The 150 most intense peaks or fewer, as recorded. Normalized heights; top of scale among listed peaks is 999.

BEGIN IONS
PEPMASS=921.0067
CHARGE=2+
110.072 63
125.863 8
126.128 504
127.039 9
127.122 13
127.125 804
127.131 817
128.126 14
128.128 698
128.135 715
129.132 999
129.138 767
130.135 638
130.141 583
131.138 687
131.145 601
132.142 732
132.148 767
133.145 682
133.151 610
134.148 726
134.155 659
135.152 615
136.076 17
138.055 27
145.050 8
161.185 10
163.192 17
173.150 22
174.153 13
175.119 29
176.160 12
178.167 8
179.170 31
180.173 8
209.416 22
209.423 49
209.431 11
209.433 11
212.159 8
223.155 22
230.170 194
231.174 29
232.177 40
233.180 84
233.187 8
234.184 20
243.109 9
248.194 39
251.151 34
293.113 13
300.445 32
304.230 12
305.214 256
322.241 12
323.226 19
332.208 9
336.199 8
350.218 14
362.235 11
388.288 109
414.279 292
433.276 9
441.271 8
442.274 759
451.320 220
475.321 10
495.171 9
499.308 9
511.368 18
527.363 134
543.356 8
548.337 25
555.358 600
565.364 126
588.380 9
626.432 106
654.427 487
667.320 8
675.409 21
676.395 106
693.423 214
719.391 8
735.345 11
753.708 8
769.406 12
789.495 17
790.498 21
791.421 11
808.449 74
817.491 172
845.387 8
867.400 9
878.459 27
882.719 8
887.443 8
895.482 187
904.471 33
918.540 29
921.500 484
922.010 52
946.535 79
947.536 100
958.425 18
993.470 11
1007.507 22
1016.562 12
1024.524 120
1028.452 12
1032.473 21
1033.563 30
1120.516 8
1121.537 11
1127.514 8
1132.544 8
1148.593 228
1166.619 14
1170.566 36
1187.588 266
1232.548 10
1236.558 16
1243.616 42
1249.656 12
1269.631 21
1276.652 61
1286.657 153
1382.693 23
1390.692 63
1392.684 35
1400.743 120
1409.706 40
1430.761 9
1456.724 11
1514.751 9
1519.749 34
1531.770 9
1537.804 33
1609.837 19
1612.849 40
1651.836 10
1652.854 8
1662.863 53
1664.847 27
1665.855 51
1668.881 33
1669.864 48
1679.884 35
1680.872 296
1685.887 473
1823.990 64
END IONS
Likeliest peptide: [TMTpro]-HLVYESDQNK[TMTpro]
Est. probability: 99%
PTMs: a TMTpro tag on the N-terminus and a TMTpro tag on K10; Formula: C69[13C]14H131N17[15N]4O25; Calculated monoisotopic mass: 1839.9976 Da; Matched intensity: 83%; Bonds covered: 9 of 9; Species: Homo sapiens
Fragment assignments:
110.072  immonium H
126.128  tag reporter
127.122  tag reporter
127.125  tag reporter
127.131  tag reporter
128.126  tag reporter
128.128  tag reporter
128.135  tag reporter
129.132  tag reporter
129.138  tag reporter
130.135  tag reporter
130.141  tag reporter
131.138  tag reporter
131.145  tag reporter
132.142  tag reporter
132.148  tag reporter
133.145  tag reporter
133.151  tag reporter
134.148  tag reporter
134.155  tag reporter
135.152  tag reporter
136.076  immonium Y
243.109  int. QN
293.113  int. YE
305.214  whole tag
414.279  a(1)
442.274  b(1)
451.320  y(1)
495.171  int. YESD
527.363  a(2)
548.337  y(2)-NH3
555.358  b(2)
565.364  y(2)
626.432  a(3)
654.427  b(3)
675.409  y(3)-H2O
676.395  y(3)-NH3
693.423  y(3)
789.495  a(4)
791.421  y(4)-NH3
808.449  y(4)
817.491  b(4)
878.459  y(5)-NH3
895.482  y(5)
918.540  a(5)
946.535  b(5)
1007.507  y(6)-NH3
1024.524  y(6)
1033.563  b(6)
1148.593  b(7)
1170.566  y(7)-NH3
1187.588  y(7)
1269.631  y(8)-NH3
1276.652  b(8)
1286.657  y(8)
1390.692  b(9)

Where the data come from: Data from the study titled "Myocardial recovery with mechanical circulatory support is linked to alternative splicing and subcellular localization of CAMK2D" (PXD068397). The sample under study is from Homo sapiens. Cleaved with trypsin. Instrument for these spectra: Q Exactive HF-X. These are deconvoluted peaks, so an ion of higher charge, the precursor included, can appear at its 1+ m/z.